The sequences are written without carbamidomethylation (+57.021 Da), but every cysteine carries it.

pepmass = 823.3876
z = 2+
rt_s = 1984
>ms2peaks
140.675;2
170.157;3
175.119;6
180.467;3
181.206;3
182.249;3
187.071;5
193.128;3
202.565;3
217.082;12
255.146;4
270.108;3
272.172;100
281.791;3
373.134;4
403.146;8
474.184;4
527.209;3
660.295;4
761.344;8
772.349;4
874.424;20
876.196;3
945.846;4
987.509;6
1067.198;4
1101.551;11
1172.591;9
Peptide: TDADAANLLTSDADPR
Probability correct: 99%
PTMs: none
Calculated monoisotopic mass: 1644.7591 Da
Share of listed intensity explained: 86%
Backbone bonds with an ion: 10 of 15
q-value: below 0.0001
From protein: Isocitrate lyase (Fjoh_1739, A5FJ46)
Taxon: Flavobacterium johnsoniae
Residues whose order the peaks leave open: T1-D2, A3-D4, S11-D14
Labelled peaks: 175.119 -> y1 | 187.071 -> internal-DA | 217.082 -> b2 | 255.146 -> y2-NH3 | 270.108 -> b3-H2O | 272.172 -> y2 | 373.134 -> internal-DADA | 403.146 -> b4 | 474.184 -> b5 | 527.209 -> b6-H2O | 660.295 -> y6 | 761.344 -> y7 | 772.349 -> b8 | 874.424 -> y8 | 987.509 -> y9 | 1101.551 -> y10 | 1172.591 -> y11

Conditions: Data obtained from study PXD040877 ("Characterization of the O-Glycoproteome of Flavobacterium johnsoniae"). Material from Flavobacterium johnsoniae UW101 was analysed. Experimental condition: strain: UW101; extract: SDS-PAGE gel bands, trypsin digest. Digestion protease: trypsin. Instrument for these spectra: Orbitrap Fusion Lumos.